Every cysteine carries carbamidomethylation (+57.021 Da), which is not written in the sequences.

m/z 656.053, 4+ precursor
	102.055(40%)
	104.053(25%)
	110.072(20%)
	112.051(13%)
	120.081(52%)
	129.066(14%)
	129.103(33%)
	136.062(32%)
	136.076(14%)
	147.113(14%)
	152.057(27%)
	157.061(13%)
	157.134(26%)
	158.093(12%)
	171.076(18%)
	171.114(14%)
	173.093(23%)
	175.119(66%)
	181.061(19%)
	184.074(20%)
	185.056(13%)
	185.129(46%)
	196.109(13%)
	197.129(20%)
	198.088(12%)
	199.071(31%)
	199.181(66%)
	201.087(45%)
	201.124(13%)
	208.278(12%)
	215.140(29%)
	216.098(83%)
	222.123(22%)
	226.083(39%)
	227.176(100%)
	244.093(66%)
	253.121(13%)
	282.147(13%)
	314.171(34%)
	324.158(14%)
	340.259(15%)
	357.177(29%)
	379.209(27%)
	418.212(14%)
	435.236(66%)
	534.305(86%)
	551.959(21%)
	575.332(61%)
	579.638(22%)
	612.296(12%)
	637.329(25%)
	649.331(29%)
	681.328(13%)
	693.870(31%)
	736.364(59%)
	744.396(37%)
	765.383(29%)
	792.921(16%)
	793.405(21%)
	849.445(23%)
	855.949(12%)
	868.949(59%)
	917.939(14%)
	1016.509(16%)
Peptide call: unassigned
Neutral mass: 2620.183 Da

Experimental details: The sample was sourced from Neurospora crassa. Experimental condition: strain: FGSC 2489; genotype: wild type; medium: Vogel's salts, pre-grown on 2% sucrose; treatment: D-xylose; dose: 2 mM; time: 2 minute; extract: IMAC phosphopeptide enrichment. Acquisition was done on Q Exactive.